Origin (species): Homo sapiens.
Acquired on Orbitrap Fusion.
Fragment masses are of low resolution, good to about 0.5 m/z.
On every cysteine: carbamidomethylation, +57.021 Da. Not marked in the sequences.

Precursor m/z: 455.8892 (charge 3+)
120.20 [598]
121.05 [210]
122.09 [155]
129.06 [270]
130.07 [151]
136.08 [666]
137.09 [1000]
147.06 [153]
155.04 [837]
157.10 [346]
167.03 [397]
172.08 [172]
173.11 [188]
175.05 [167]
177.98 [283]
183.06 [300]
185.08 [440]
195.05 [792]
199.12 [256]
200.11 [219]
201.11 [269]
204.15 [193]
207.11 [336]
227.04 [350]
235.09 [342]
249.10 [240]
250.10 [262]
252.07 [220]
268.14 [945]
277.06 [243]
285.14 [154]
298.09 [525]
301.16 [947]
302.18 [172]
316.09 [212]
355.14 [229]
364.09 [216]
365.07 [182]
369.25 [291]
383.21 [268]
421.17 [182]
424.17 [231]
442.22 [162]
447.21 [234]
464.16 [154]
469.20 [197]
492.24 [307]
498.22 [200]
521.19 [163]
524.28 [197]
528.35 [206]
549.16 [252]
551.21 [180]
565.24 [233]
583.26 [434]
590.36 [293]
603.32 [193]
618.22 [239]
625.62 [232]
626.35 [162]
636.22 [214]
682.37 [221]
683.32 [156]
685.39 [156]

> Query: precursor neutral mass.
1364.646 Da, from (m/z − 1.00728) × 3.

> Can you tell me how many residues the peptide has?
A total of 13 residues.

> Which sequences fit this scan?
#1 GHPEAGSFEADLK(+8.01) [confident]

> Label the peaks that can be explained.
120.20 = immonium F; 137.09 = y1-18; 155.04 = y1; 167.03 = a2; 195.05 = b2; 268.14 = y2; 383.21 = y3; 421.17 = b4; 464.16 = a5 or y9-18(2+); 492.24 = b10(2+) or b5; 549.16 = b6; 565.24 = y5-18; 583.26 = y5; 618.22 = b7-18; 636.22 = b7

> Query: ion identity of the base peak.
The identity of the m/z 137.09 peak is y1-18: the last residue (K), charge 1+ after loss of water.

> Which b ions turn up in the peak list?
b2, b4, b6 and b7.